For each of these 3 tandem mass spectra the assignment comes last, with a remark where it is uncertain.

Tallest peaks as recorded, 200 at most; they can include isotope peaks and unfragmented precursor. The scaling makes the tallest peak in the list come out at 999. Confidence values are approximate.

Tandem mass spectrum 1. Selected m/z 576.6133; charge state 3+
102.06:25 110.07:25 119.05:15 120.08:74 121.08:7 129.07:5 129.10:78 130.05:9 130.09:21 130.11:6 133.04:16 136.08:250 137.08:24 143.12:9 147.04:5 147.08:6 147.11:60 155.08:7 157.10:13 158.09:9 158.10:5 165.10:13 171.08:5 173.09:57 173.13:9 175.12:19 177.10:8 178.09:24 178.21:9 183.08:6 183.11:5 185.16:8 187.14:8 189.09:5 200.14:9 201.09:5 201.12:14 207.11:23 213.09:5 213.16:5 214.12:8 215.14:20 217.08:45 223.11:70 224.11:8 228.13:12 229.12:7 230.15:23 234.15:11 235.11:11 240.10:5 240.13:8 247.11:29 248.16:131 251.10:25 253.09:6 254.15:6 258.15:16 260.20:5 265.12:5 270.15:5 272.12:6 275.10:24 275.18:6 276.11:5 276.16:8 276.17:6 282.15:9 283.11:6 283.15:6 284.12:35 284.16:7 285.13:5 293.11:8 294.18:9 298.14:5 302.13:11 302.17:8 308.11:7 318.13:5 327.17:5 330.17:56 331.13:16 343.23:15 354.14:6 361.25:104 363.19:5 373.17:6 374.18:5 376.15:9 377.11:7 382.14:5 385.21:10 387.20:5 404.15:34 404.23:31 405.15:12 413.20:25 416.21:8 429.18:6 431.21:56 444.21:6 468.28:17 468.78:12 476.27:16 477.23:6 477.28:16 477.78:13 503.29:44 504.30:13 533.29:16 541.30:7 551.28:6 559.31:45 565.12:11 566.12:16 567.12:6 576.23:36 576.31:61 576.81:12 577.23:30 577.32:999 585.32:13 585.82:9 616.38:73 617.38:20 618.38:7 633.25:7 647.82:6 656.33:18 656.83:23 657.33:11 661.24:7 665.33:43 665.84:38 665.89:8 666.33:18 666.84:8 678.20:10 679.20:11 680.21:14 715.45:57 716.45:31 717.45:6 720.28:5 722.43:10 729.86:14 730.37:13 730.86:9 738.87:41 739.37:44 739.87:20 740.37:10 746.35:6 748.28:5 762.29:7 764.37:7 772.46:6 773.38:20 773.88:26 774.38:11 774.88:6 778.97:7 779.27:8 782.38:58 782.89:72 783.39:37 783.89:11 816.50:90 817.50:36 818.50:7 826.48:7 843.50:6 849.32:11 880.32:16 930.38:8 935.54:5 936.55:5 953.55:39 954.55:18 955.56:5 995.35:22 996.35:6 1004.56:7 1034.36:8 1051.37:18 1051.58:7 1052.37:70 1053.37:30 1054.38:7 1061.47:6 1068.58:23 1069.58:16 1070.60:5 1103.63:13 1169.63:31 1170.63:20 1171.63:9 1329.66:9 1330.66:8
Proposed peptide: unidentified

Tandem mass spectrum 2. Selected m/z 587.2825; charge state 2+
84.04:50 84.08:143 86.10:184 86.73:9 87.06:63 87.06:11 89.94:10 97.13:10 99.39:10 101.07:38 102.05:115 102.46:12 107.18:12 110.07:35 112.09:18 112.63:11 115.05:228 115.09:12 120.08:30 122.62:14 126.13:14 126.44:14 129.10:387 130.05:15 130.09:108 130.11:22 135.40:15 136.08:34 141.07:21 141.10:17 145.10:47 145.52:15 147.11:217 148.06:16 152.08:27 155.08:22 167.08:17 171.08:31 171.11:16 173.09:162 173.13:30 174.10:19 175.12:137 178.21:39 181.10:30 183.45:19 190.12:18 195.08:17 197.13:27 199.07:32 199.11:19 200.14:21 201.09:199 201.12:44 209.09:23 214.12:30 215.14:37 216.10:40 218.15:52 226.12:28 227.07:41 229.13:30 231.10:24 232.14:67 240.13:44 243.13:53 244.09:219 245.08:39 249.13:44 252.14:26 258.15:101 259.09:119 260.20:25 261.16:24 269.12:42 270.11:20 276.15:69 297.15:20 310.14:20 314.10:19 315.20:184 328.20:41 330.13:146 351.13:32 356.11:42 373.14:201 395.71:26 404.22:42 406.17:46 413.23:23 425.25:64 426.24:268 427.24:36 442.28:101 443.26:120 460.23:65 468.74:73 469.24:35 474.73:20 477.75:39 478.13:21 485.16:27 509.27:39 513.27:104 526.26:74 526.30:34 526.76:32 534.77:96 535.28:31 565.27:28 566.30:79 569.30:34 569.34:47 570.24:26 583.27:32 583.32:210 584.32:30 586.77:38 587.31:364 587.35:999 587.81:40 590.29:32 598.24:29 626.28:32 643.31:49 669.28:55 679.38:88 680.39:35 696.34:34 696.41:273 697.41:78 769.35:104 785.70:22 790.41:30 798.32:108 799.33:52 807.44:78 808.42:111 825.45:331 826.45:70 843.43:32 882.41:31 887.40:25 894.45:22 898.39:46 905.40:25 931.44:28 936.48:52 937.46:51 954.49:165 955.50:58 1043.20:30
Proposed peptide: not identified

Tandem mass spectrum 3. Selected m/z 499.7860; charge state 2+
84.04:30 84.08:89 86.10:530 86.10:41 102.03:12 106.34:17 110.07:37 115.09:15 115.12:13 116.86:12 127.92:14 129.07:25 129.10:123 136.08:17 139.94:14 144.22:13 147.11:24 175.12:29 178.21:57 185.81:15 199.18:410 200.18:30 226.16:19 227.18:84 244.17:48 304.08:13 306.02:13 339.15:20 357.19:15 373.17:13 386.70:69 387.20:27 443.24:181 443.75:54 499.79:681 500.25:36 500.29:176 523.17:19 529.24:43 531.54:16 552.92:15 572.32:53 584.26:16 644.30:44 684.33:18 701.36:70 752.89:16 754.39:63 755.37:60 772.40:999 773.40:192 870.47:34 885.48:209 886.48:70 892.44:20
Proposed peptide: unidentified

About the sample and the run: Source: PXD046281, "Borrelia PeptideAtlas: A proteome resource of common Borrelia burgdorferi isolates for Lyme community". Species: Borreliella burgdorferi.